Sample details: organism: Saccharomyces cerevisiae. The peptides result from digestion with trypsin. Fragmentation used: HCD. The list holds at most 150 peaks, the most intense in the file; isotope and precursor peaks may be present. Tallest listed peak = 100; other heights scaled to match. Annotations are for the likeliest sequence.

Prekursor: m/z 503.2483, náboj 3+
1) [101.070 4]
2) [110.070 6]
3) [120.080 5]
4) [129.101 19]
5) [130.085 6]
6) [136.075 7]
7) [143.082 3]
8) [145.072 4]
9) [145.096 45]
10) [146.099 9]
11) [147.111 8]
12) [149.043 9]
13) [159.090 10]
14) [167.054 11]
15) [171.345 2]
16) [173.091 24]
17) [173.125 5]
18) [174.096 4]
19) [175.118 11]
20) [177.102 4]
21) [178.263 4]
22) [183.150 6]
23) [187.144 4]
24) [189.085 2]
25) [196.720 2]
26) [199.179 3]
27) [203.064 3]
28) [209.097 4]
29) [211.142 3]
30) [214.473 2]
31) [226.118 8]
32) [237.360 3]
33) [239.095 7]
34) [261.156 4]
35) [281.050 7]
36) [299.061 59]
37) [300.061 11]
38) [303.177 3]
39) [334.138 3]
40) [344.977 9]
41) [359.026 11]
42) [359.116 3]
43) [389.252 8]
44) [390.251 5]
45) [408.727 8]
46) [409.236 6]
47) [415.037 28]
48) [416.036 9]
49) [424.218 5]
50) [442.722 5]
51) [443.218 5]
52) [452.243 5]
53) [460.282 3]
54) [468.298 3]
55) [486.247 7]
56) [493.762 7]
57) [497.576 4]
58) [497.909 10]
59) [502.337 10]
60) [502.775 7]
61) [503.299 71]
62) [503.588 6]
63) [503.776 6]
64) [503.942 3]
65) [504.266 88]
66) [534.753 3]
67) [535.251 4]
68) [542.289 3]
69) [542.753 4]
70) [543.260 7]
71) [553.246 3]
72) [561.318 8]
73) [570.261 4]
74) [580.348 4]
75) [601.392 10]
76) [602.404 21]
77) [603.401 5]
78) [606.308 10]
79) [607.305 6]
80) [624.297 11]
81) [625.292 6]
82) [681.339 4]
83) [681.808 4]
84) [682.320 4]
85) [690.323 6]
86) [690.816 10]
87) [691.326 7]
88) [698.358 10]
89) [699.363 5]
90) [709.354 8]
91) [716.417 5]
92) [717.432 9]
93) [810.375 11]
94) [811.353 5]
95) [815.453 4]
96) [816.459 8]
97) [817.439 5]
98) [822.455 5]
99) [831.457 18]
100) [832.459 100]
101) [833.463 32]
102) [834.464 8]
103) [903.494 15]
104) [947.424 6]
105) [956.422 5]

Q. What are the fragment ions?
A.
* 147.111 = y1
* 261.156 = y2
* 424.218 = y3
* 624.297 = y5
* 810.375 = y6
* 947.424 = y7
* 690.323 = y11(2+)
* 698.358 = b6
* 442.722 = b7(2+)
* 129.101 = y1-H2O
* 130.085 = y1-NH3
* 535.251 = y4-H2O
* 681.808 = y11-NH3(2+)
* 681.339 = b6-NH3
* 497.576 = parent-NH3(3+)
* 110.070 = Imm-H
* 120.080 = Imm-F
* 136.075 = Imm-Y
* 159.090 = Imm-W
* 699.363 = b6 13C

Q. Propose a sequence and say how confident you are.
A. KGFEVHWAEYNK (0.99)

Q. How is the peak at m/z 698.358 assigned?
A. Peak at m/z 698.358, assigned b6: the first 6 residues (KGFEVH), charge 1+.

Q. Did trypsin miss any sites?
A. 1 in total, after K1.

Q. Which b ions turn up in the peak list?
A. b6 and b7.